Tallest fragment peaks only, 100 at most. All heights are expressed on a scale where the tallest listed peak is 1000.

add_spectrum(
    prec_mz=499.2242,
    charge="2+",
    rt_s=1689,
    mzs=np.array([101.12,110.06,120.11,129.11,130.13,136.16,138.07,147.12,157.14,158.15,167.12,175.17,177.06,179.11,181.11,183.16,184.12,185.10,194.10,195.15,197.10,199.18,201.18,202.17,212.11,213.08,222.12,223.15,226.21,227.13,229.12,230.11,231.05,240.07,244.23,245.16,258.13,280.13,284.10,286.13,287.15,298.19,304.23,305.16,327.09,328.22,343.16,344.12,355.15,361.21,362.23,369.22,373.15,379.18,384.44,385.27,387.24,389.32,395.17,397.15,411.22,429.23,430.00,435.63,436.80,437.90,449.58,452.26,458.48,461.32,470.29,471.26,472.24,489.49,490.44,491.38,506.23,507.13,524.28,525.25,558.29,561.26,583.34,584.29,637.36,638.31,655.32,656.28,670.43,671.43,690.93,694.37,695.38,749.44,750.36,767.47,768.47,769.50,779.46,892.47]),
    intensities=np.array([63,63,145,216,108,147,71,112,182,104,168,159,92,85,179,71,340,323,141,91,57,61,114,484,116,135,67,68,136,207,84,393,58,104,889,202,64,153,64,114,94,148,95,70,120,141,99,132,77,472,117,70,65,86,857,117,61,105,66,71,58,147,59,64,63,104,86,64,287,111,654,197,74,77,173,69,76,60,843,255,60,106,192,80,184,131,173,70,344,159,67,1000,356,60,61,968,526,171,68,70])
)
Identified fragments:
- 175.17: y1
- 524.28: y4
- 694.37: y6
- 157.14: b1
- 506.23: y4-H2O
- 286.13: b2-H2O
- 343.16: b3-H2O
- 344.12: b3-NH3
- 129.11: a1
- 304.23: y2 or b2
- 361.21: y3 or b3
- 637.36: y5 or b5
- 490.44: p-H2O^2
- 136.16: Imm-Y
- 525.25: y4 iso1
- 695.38: y6 iso1
Leading candidate: (ac)-NM(ox)GLYGER - 90%
Calculated mass: 996.4335 Da; Precursor error: +0.4 ppm; Share of listed intensity explained: 25%; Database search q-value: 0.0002; Order taken from the database: G3-L4, Y5-E7

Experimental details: Species in the dataset: Homo sapiens and Mus musculus. Proteolysis was carried out with trypsin. Instrument and fragmentation method: Orbitrap Fusion Lumos, HCD. Low-resolution MS/MS; allow 0.5 m/z on fragment masses.